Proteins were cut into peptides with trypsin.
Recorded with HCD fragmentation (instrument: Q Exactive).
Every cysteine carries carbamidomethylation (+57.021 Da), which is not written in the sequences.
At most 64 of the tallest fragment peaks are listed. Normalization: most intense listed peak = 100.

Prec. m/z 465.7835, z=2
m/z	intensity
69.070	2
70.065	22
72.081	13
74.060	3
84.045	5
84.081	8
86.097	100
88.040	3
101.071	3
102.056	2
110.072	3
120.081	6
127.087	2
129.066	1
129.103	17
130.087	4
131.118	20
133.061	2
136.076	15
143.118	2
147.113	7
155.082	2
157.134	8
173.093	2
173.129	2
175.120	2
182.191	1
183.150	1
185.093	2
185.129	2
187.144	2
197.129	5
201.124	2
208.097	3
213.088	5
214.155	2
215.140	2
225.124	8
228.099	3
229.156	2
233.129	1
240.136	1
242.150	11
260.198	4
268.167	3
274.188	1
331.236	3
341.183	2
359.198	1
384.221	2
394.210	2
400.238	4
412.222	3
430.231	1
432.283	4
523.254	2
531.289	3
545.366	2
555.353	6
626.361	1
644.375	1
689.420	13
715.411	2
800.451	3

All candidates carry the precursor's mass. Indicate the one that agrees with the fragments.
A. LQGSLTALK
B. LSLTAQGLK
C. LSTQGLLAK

A. b and y ions matched: 7 for A, 3 for B and 4 for C.

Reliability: 99%
Peak assignments: y(1) +K = 147.113 | y(2) +L = 260.198 | y(3) +A = 331.236 | y(4) +T = 432.283 | y(5) +L = 545.366 | y(7) +GS = 689.420 | b(2) +LQ = 242.150 | y(1)-H2O = 129.103 | y(1)-NH3 = 130.087 | y(8)-NH3 = 800.451 | y(8)-H2O++ = 400.238 | b(2)-NH3 = 225.124 | a(2) = 214.155 | int TA-H2O = 155.082 | int AL-CO = 157.134 | int TA = 173.093 | int SL-CO = 173.129 | int AL = 185.129 | int LT-CO = 187.144 | int LT-H2O = 197.129 | int SL = 201.124 | int LT = 215.140 | T immonium = 74.060 | Q-NH3 immonium = 84.045 | K-NH3 immonium = 84.081 | L/I immonium = 86.097 | Q immonium = 101.071